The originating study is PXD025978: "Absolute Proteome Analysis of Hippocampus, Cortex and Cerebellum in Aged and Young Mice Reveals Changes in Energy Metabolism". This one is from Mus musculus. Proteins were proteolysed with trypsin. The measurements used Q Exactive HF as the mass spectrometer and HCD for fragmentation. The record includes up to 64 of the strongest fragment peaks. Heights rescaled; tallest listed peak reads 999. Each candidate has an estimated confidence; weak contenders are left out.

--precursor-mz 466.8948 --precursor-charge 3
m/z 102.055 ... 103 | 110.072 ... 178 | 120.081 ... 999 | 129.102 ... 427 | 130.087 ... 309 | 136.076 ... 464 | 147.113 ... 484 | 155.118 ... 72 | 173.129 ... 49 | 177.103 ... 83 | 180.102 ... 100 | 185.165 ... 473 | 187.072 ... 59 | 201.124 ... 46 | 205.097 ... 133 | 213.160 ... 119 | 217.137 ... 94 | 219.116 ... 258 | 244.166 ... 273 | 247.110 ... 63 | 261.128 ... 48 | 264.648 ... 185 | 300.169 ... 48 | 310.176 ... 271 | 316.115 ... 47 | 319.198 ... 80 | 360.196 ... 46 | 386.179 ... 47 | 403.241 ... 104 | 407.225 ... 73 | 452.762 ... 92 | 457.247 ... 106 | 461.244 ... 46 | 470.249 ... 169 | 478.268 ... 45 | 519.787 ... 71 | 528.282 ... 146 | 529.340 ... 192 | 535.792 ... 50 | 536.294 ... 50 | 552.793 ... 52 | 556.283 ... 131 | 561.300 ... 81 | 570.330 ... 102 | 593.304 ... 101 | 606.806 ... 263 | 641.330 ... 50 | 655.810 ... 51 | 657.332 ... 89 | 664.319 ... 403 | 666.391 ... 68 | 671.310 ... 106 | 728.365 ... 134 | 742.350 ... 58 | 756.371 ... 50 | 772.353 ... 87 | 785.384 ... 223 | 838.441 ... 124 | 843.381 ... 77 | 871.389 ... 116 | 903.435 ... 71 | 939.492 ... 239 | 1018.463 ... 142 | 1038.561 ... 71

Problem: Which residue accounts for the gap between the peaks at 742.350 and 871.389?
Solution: Observed 129.039, residue mass 129.043, matched to glutamate (E).

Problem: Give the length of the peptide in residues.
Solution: A total of 12 residues.

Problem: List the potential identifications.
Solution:
- AN[Deamidated]NRVADEAFYK - 98%

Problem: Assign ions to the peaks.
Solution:
| m/z | ion |
|---|---|
| 120.08 | immonium F |
| 147.11 | y_1 |
| 136.08 | immonium Y |
| 129.10 | y_1-H2O |
| 664.32 | y_11^2 |
| 130.09 | y_1-NH3 |
| 310.18 | y_2 |
| 606.81 | y_10^2 |
| 264.65 | y_4^2 |
| 528.28 | y_4 |
| 556.28 | b_5 |
| 871.39 | b_8 |
| 457.25 | y_3 |
| 102.06 | immonium E |
| 657.33 | y_5 |
| 772.35 | y_6 |
| 843.38 | y_7 |
| 187.07 | b_2 |
| 742.35 | b_7 |
| 655.81 | y_11-NH3^2 |
| 316.12 | internal ADE |
| 386.18 | internal N[Deamidated]NR |

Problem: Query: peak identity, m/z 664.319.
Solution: The peak at m/z 664.319 comes from y_11^2, that is, the last 11 residues (NNRVADEAFYK), charge 2+.

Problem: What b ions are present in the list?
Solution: b2, b5, b7 and b8.

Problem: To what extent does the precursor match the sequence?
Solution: Computed m/z 466.8931, giving +3.6 ppm error.